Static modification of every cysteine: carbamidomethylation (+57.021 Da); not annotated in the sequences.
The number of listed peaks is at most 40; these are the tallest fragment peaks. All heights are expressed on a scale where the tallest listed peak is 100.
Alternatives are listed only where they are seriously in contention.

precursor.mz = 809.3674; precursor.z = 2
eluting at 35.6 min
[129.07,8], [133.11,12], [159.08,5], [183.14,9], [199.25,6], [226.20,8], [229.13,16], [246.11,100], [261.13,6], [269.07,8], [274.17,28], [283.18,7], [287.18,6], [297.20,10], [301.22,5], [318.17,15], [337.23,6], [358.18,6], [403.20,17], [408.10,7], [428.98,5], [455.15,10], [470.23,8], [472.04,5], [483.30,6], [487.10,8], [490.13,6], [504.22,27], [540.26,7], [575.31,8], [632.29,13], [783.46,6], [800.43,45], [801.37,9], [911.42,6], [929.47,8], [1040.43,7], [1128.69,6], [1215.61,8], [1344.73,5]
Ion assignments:
246.11	a2
274.17	b2
504.22	y4
403.20	b3
318.17	y3
632.29	y6
133.11	a1
129.07	y1-H2O
575.31	y5
1215.61	y12
929.47	y9
1040.43	y10-NH3
1128.69	y11
490.13	b4
783.46	y8-NH3
261.13	y2
911.42	y9-H2O
301.22	y3-NH3
159.08	W immonium
1344.73	y13
What it could be:
1. CLESAQEPAGAWGNK - 0.99
PTMs: only the fixed ones
Molecular formula: C68H104N20O24S
Calculated mass: 1616.7253 Da
Error: -3.1 ppm
Matched intensity: 61%
Bonds covered: 9 of 14
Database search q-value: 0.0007
Protein: Vigilin (HDLBP, Q00341)
Protein positions: 53-67
Precursor neutral mass: 1616.720 Da

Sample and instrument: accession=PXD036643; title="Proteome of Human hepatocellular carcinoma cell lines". The sample is from Homo sapiens. Sample details: run type: fraction series; strain: HCCLM3; material: cultured cells; health: hepatocellular carcinoma; medium: DMEM with 10% fetal bovine serum; extract: whole-cell lysate tryptic peptides, high-pH reversed-phase fractionated; fraction: 3. Proteolysis was carried out with trypsin. MS instrument: Q Exactive HF | fragmentation: HCD. Fragment masses are of low resolution, good to about 0.5 m/z.